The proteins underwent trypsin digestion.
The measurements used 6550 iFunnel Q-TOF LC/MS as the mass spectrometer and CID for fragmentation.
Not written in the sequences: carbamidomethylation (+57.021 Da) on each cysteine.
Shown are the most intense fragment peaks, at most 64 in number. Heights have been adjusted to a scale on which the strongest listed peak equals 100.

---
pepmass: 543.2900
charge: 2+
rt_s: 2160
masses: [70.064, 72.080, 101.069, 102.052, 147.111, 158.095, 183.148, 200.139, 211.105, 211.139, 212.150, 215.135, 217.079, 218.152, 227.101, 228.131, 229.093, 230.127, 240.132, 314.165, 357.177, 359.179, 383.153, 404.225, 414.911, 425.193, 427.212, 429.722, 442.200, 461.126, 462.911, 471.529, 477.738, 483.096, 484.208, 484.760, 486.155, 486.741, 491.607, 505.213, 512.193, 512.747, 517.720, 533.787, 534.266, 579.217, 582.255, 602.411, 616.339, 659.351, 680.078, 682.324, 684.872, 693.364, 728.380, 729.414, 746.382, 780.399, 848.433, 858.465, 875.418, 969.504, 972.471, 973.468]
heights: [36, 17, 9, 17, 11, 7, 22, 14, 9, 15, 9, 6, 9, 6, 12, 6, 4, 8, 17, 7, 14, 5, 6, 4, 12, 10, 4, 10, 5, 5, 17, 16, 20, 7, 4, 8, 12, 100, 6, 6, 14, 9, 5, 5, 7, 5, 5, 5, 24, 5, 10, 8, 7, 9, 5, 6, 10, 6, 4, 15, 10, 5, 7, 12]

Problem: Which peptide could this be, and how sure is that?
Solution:
1) LPESSPAWAK (confidence 90%)

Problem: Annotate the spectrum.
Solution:
- y(1), 147.111
- y(2), 218.152
- y(3), 404.225
- y(6), 659.351
- y(7), 746.382
- y(8), 875.418
- y(9), 972.471
- y(9)++, 486.741
- b(2), 211.139
- b(4), 427.212
- b(7), 682.324
- y(2)-H2O, 200.139
- y(7)-H2O, 728.380
- y(9)-H2O++, 477.738
- a(2), 183.148
- prec-H2O++, 534.266
- imm(P), 70.064